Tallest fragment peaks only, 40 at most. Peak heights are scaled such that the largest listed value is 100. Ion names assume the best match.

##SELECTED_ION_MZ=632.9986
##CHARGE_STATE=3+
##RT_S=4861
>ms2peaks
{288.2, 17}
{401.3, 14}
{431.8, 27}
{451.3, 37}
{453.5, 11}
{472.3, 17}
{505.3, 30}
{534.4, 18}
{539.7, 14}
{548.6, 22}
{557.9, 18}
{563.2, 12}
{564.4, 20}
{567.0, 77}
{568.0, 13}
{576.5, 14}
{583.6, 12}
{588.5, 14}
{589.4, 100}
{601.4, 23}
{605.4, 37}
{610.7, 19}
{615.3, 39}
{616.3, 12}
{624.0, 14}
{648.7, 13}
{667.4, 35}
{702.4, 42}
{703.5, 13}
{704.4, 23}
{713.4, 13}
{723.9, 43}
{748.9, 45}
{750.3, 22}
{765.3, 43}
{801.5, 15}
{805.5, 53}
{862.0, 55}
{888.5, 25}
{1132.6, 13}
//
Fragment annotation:
y2	288.2
y3	401.3
b5^2+	431.8
y4	472.3
b6^2+	505.3
y10-H2O^2+	557.9
y10^2+	567.0
b8-H2O^2+	589.4
y5	601.4
b9^2+	648.7
y6	702.4
y6 13C	703.5
y12^2+ or b10-H2O^2+	704.4
b10^2+	713.4
b11^2+	748.9
b4	765.3
y7	801.5
b12^2+	805.5
b13^2+	862.0
y8	888.5
y10	1132.6
Candidates, best first: {"[TMTpro]-ANC[Carbamidomethyl]DPFSVTEALIR": "99%"}
Precursor error: +0.2 ppm
Bond coverage: 10 of 13
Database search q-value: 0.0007
From protein: Glutamine synthetase (GLUL, P15104)
Location: 344-357
Protein's organism: Homo sapiens
Measured neutral mass: 1895.974 Da
Cleavage: one end was not made by the enzyme

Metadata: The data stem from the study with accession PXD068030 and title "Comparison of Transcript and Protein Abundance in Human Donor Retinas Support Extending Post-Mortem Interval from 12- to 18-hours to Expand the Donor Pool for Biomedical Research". The sample originates from Homo sapiens. The sample: material: retina (macular punch inferior to fovea); mixed in multiplex: post-mortem interval 12 h and 18 h, 7 donors; fraction: high pH fraction 26% acetonitrile. Proteins were digested with trypsin. Instrument and fragmentation method: Orbitrap Eclipse, CID. Fragments were measured at unit resolution, so match them within 0.5 m/z.